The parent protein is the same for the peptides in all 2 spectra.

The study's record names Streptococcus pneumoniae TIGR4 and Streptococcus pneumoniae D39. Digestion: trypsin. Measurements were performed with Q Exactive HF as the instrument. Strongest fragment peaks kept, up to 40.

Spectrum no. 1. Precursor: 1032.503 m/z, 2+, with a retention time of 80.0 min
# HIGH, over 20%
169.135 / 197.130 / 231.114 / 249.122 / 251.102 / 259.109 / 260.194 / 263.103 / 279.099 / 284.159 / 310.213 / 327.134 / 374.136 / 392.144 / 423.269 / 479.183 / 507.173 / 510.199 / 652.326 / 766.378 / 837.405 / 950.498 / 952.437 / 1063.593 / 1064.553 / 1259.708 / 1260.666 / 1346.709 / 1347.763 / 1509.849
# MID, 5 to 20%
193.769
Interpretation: EFDYYSPVIIANNDYLK (99%)
What each peak is: {"y2": 260.19, "y5": 652.33, "y6": 766.38, "y7": 837.41, "y8": 950.50, "y9": 1063.59, "y11": 1259.71, "y12": 1346.71, "b3": 392.14, "b2-18": 259.11, "b3-18": 374.14, "a2": 249.12, "int. YS": 251.10, "int. FD": 263.10, "int. DY": 279.10, "int. SPV": 284.16, "int. PVI": 310.21, "int. YY": 327.13}

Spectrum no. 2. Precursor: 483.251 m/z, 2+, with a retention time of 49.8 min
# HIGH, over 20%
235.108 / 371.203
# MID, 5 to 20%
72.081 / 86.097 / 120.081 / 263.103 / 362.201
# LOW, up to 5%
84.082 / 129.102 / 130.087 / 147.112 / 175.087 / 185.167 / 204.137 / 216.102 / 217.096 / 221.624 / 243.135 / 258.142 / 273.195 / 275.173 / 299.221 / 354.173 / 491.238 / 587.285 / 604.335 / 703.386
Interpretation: DFVIESQK (99%)
What each peak is: {"y1": 147.11, "y2": 275.17, "y3": 362.20, "y4": 491.24, "y5": 604.34, "y6": 703.39, "b2": 263.10, "y1-18": 129.10, "y1-17": 130.09, "y2-17": 258.14, "a2": 235.11, "int. IE": 243.14, "imm V": 72.08, "imm K-17": 84.08, "imm L/I": 86.10, "imm F": 120.08}

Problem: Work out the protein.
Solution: ABC transporter, substrate-binding protein, putative (SPD_2025, A0A0H2ZPB2, Streptococcus pneumoniae).

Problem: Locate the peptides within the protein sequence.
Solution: EFDYYSPVIIANNDYLK (220-236), DFVIESQK (279-286).

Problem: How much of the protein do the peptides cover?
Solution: 25 of 335 amino acid residues (7%).